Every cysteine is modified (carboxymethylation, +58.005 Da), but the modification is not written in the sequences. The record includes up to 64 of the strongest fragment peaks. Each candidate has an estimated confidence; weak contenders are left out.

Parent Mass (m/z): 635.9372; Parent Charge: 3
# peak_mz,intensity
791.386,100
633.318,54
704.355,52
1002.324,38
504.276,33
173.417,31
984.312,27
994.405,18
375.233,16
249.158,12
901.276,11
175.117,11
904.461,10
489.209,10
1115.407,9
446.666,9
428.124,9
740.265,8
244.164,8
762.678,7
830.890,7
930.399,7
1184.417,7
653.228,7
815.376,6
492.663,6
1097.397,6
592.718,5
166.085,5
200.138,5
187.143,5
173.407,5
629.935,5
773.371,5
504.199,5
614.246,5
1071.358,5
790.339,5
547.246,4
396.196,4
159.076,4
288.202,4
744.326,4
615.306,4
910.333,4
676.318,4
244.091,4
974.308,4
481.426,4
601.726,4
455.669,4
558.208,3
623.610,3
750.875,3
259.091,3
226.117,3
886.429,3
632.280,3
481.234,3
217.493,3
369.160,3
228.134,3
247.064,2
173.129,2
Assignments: 159.076 int(SA) | 175.117 y1 | 226.117 int(PQ) | 259.091 int(EE) | 288.202 y2 | 375.233 y3 | 396.196 y7²⁺ | 428.124 b3 | 492.663 b8-H2O²⁺ | 504.276 y4 | 558.208 b9²⁺ | 592.718 b10-H2O²⁺ | 601.726 b10²⁺ | 615.306 y5-H2O | 629.935 prec-H2O³⁺ | 633.318 y5 | 653.228 b5 | 704.355 y6 | 740.265 b6 | 773.371 y7-H2O | 791.386 y7 | 901.276 b7 | 904.461 y8 | 984.312 b8-H2O | 1002.324 b8 | 1097.397 b9-H2O | 1115.407 b9 | 1184.417 b10-H2O
Leading candidate: CEHPQSCTLSAEESIR - 99%
Molecular formula: C75H120N22O32S2
Monoisotopic mass: 1904.7880 Da
Share of listed intensity explained: 68%
Source protein: Integrin beta-like protein 1 (ITGBL1, O95965)
Location: 310-325
Measured neutral mass: 1904.790 Da
Residues the ladder does not order: C1-H3, P4-Q5

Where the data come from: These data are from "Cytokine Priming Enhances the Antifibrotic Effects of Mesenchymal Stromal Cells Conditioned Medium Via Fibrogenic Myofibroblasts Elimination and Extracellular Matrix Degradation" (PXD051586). Sample organism: Homo sapiens. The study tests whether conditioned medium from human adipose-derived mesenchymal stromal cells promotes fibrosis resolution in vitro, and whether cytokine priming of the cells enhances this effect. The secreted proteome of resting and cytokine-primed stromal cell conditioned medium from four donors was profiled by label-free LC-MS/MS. Conditions of this sample: strain: adipose-derived mesenchymal stromal cells; material: conditioned medium; treatment: none (resting); extract: proteins retained on 3 kDa filter. Peptides were produced with trypsin as the protease. Spectrometer: Orbitrap Fusion.